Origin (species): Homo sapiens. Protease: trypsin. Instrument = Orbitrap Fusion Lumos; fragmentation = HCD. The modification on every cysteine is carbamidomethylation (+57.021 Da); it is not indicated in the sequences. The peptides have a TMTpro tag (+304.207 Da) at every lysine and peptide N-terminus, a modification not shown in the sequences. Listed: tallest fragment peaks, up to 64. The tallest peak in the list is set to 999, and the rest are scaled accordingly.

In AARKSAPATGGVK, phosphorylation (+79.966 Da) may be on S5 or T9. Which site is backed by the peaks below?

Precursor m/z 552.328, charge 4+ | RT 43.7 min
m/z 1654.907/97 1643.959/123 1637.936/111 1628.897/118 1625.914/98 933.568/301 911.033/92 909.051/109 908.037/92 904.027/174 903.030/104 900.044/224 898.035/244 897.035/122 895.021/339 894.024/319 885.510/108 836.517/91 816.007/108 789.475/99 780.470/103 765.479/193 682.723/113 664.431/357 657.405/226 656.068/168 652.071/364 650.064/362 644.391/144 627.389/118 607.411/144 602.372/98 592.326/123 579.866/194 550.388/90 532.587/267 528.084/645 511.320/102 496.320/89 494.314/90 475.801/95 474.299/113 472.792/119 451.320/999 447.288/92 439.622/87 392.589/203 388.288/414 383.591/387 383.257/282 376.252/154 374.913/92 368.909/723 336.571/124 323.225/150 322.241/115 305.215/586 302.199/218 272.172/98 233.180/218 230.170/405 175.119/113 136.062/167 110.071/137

Site assignment: S5 (AARKS(+79.97)APATGGVK). y5 at 765.479, y6 at 836.517 and y7 at 933.568 can be explained by S5 but not by T9.

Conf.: secure
Fragment assignments: y1 451.320, y2 550.388, y3 607.411, y4 664.431, y5 765.479, y6 836.517, y7 933.568, b1 376.252, b2 447.288, b3^2 302.199, tag ion 305.215